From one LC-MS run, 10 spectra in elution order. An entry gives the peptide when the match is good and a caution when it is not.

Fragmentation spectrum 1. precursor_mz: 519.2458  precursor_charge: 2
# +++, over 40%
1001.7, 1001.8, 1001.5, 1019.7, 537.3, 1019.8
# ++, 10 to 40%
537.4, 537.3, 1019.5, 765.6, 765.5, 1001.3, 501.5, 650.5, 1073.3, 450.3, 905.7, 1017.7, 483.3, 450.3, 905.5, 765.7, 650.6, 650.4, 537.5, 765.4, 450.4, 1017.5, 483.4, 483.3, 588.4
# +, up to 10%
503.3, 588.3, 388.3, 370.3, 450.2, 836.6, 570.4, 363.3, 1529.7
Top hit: GGSADLSSSTR
ID confidence: 0.90
Competing matches: none
Peptide ends: one end was not made by the enzyme
Explained peaks: {"y3": 363.3, "b5-18": 370.3, "b5": 388.3, "y4": 450.3, "b6-18": 483.3, "b6": 501.5, "y5": 537.3, "b7-18": 570.4, "b7": 588.4, "y6": 650.5, "y7": 765.6, "y8": 836.6, "y9-18": 905.7}

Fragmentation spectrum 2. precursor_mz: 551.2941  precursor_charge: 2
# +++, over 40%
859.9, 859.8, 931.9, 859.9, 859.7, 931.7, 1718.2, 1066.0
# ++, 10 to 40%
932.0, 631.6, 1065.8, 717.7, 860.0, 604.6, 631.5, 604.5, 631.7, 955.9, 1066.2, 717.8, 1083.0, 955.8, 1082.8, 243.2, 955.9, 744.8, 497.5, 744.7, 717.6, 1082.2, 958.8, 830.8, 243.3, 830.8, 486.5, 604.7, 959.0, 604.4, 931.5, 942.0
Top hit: LEDLDQIQK
ID confidence: 0.60
Competing matches: none
Explained peaks: {"b2": 243.2, "y5": 631.6, "y6": 744.8, "y7": 859.9, "b8": 955.9}

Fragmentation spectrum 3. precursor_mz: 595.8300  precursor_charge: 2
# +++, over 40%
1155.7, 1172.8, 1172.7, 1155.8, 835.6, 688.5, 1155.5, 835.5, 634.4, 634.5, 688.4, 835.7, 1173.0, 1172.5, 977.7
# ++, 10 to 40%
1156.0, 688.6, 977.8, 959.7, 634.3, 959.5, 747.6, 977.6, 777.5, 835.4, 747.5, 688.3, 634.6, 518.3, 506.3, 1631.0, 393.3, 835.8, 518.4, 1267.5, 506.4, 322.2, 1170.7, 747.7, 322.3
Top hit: VNTELQLAFR
ID confidence: 0.90
Competing matches: none
Peptide ends: one end was not made by the enzyme
Explained peaks: {"y2": 322.2, "y3": 393.3, "y4": 506.3, "y5": 634.4, "y6": 747.6, "y8": 977.7}

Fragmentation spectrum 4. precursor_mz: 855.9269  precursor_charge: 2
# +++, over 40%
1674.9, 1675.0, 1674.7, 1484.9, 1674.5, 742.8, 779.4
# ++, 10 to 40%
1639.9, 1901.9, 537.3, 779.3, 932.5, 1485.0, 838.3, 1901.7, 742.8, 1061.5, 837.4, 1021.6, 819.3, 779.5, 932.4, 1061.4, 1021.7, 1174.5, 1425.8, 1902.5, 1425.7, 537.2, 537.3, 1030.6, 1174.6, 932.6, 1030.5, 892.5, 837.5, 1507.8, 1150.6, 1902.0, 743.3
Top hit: (+57.02)-IDSSTEEIEISFVGK
ID confidence: 0.65
Competing matches: none
Explained peaks: {"y5": 537.3, "y7": 779.4, "b7": 819.3, "y8": 892.5, "b8": 932.5, "y9": 1021.6, "b9": 1061.5, "y10": 1150.6, "b10": 1174.5, "y13": 1425.8, "b13": 1507.8}

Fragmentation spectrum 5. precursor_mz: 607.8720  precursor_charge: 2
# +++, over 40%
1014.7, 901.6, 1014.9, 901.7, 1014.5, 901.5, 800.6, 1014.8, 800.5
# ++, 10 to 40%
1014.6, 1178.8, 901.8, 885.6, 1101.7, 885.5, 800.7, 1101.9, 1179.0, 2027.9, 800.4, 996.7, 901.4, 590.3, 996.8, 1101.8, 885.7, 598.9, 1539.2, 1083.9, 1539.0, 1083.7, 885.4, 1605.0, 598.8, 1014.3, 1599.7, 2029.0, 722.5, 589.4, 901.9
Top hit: ISLTNDVIVLK
ID confidence: 0.75
Competing matches: none
Explained peaks: {"prec-18^2": 598.9, "y7": 800.6, "y8": 901.6, "y9-18": 996.7, "y9": 1014.7, "y10-18": 1083.7, "y10": 1101.7}

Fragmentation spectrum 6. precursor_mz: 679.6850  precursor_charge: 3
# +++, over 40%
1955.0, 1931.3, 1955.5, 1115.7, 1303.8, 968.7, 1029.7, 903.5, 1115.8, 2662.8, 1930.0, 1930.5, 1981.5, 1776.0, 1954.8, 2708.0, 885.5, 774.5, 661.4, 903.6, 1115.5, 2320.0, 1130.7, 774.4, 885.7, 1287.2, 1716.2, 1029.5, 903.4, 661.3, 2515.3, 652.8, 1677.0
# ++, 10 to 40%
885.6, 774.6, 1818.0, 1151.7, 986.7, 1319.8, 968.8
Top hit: unidentified

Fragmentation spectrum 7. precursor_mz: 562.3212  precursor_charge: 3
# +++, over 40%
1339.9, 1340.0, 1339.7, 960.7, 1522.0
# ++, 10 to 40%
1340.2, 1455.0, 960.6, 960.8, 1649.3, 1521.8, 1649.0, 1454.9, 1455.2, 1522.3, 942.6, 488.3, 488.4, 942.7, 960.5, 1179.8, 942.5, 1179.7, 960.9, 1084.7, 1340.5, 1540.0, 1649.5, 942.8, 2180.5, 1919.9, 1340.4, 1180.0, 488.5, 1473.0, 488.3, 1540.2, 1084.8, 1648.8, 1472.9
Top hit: LVSEPTIDQTISILR
ID confidence: 0.35
Competing matches: none
Explained peaks: {"y4": 488.3, "b10": 1084.7, "b11-18": 1179.8, "y13-18": 1454.9, "y13": 1473.0}

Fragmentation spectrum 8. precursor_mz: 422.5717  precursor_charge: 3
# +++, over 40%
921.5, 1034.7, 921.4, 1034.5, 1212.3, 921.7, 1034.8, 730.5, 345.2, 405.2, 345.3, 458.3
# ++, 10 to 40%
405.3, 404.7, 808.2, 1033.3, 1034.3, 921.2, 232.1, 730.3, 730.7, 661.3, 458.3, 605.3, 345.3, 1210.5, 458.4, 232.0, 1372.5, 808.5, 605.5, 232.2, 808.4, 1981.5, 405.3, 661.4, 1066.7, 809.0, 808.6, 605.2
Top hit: DRFELFILGR
ID confidence: 0.85
Competing matches: none
Peptide ends: one end was not made by the enzyme
Explained peaks: {"y2": 232.1, "y3": 345.2, "b6^2": 405.2, "y4": 458.3, "y5": 605.3, "b5": 661.3, "b6": 808.2, "b7": 921.5, "b8": 1034.7}

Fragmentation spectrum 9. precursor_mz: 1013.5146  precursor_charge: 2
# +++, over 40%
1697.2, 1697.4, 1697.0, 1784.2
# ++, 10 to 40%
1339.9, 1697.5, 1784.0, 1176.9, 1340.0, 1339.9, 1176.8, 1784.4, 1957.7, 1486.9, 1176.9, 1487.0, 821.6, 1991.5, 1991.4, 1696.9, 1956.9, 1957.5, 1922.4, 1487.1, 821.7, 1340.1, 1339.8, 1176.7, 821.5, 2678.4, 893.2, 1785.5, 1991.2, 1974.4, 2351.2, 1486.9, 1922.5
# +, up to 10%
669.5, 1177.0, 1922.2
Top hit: ELSPLFYNQLNFINADK
ID confidence: 0.80
Competing matches: none
Explained peaks: {"b6-18": 669.5, "y7": 821.6, "y10": 1176.9, "y11": 1339.9, "y12": 1486.9, "y14": 1697.2, "y15": 1784.2}

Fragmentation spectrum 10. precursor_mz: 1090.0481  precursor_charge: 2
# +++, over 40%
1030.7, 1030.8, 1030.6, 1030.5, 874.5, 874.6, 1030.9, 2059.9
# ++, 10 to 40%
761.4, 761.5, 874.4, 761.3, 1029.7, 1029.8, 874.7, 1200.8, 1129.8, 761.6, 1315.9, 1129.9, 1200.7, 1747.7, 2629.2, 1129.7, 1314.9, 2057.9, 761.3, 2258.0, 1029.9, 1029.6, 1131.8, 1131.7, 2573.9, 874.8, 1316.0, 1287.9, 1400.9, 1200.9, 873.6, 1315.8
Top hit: TVSLNDAYDAVGVISQ(+0.98)AVNNK
ID confidence: 0.25
Competing matches: TVSLNDAYDAVGVISQAVN(+0.98)NK (prob. 0.25); TVSLNDAYDAVGVISQAVNN(+0.98)K (prob. 0.25)
Explained peaks under the best match: {"y7": 761.4, "y8": 874.5, "y10": 1030.7, "y11": 1129.8, "b11-18": 1131.8, "y12": 1200.8, "b13-18": 1287.9, "y13": 1315.9, "b14-18": 1400.9}

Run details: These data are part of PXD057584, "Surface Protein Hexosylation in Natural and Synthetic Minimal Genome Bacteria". The study covers Mycoplasmoides genitalium G37 and Mycoplasma mycoides subsp. capri str. GM12. Sample details: strain: JCVI-Syn3A; material: membrane-enriched cell fraction; genotype: synthetic minimal genome; medium: SP4 medium with 3 mg/mL maltose; time: stationary phase; extract: trypsin/Lys-C digest, C18 cleanup. The protease here was trypsin. The mass spectrometer was LTQ Orbitrap Velos Pro. MS2 resolution: low (0.5 m/z tolerance).